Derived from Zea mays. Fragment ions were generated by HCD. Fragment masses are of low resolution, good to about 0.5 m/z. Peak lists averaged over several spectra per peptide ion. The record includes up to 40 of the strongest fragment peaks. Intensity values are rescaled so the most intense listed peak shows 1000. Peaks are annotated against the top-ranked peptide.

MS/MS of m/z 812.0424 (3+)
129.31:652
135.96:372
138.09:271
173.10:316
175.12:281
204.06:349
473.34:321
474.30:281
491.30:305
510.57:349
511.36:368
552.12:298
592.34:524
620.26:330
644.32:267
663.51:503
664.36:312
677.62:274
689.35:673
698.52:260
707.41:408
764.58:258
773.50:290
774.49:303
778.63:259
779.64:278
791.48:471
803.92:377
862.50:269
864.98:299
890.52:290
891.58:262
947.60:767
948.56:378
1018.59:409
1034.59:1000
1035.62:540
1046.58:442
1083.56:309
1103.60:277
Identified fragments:
| m/z | ion |
|---|---|
| 491.30 | y(5) |
| 592.34 | y(6) |
| 663.51 | y(7) |
| 791.48 | y(8) |
| 890.52 | y(9) |
| 947.60 | y(10) |
| 1034.59 | y(11) |
| 1083.56 | y(23)²⁺ |
| 473.34 | b(4) |
| 620.26 | b(5) |
| 707.41 | b(6) |
| 1046.58 | b(10) |
| 1103.60 | b(11) |
| 552.12 | b(11)²⁺ |
| 644.32 | b(13)²⁺ |
| 778.63 | y(17)-H2O²⁺ |
| 689.35 | b(6)-H2O |
| 948.56 | y(10) iso1 |
| 1035.62 | y(11) iso1 |
Best candidate: MHGM[Oxidation]FSPGGQGPSLSGVQATAEGSK
How sure: favoured
Also possible: M[Oxidation]HGMFSPGGQGPSLSGVQATAEGSK [outside chance]
Too few site-determining ions to place the modification firmly.